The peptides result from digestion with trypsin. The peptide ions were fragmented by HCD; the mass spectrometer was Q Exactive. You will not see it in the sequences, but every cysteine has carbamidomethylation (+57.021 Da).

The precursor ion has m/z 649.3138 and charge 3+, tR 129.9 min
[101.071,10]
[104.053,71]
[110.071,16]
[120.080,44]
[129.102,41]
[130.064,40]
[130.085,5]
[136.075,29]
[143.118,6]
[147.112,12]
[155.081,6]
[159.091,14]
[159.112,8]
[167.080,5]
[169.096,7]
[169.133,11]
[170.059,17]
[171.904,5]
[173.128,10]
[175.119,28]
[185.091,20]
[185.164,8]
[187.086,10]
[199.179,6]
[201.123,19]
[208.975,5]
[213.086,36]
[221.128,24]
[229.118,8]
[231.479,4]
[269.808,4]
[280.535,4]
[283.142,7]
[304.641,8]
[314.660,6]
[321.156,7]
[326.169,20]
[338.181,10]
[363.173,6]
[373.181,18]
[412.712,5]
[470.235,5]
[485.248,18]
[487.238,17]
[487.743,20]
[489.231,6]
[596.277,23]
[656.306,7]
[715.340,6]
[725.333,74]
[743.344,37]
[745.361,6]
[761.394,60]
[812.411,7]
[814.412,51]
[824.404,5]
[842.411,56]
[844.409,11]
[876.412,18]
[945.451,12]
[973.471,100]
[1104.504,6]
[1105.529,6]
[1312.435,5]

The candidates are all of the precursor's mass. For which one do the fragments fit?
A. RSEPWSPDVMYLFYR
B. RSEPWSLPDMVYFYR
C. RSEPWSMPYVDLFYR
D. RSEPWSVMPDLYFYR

Choose D, RSEPWSVMPDLYFYR. Matched b and y ions stand at 8 for A, 7 for B, 7 for C and 11 for D.

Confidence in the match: almost certain, 99%
Fragment assignments:
mz,ion
175.119,y(1)
338.181,y(2)
485.248,y(3)
761.394,y(5)
876.412,y(6)
1104.504,y(8)
373.181,b(3)
470.235,b(4)
656.306,b(5)
743.344,b(6)
842.411,b(7)
321.156,y(2)-NH3
725.333,b(6)-H2O
363.173,b(6)-H2O^2
824.404,b(7)-H2O
814.412,a(7)
185.091,int(PD-CO)
201.123,int(DL-CO)
213.086,int(PD)
229.118,int(DL)
326.169,int(PDL)
489.231,int(PDLY)
104.053,M immonium
120.080,F immonium
136.075,Y immonium
159.091,W immonium